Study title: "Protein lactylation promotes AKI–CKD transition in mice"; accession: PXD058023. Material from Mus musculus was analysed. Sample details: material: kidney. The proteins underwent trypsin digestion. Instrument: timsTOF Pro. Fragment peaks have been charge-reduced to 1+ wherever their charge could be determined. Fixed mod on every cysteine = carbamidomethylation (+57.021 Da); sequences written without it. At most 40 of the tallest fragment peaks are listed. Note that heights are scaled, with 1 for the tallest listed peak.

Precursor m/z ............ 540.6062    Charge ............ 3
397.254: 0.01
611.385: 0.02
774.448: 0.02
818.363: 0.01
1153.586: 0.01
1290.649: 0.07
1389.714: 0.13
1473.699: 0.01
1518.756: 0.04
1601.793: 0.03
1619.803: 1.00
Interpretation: TEVHESYYK[+86.0368]HLK
Assignment confidence: 90%
Modified residues: hydroxyisobutyrylation on K9
Chemical formula: C74H110N18O23
Precursor neutral mass: 1618.797 Da
Residues whose order the peaks leave open: E5-Y7, H10-L11
Assigned peaks:
- prec, 1619.80
- y10, 1389.71
- y9, 1290.65
- y11, 1518.76
- y5, 774.45
- y4, 611.39
- y8, 1153.59
- b11, 1473.70
- y3, 397.25